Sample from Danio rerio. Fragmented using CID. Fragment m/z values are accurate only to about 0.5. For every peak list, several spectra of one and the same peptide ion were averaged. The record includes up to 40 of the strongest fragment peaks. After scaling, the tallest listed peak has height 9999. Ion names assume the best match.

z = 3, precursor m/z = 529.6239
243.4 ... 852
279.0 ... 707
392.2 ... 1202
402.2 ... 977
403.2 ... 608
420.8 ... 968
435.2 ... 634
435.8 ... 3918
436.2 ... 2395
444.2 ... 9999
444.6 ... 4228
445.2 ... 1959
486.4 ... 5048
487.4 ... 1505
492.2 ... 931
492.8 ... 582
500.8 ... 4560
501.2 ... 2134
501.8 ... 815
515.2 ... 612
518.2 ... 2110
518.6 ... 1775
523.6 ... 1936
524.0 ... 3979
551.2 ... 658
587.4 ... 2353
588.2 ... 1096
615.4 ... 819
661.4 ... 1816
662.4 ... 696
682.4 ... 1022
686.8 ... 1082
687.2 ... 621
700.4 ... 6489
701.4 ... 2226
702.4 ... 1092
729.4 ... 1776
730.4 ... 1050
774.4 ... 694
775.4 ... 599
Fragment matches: 486.4 [y(4)], 615.4 [y(5)], 729.4 [y(6)], 444.2 [y(8) 2+], 500.8 [y(9) 2+], 686.8 [y(12) 2+], 587.4 [b(5)], 700.4 [b(6)], 551.2 [b(10) 2+], 435.2 [y(8)-H2O 2+], 682.4 [b(6)-H2O], 420.8 [b(8)-H2O 2+], 524.0 [parent-H2O 3+], 487.4 [y(4) M+1], 701.4 [b(6) M+1], 730.4 [y(6) M+1]
Rank 1: TLQMLLSANEPTLR
Posterior probability: 90%
Close rivals: none close
PTMs: none
Molecular formula: C68H119N19O22S
Calculated monoisotopic mass: 1585.8498 Da
Share of listed intensity explained: 56%
Cleavages seen: 6 of 13
Residues the ladder does not order: T1-L2, Q3-L5, S7-A8, P11-R14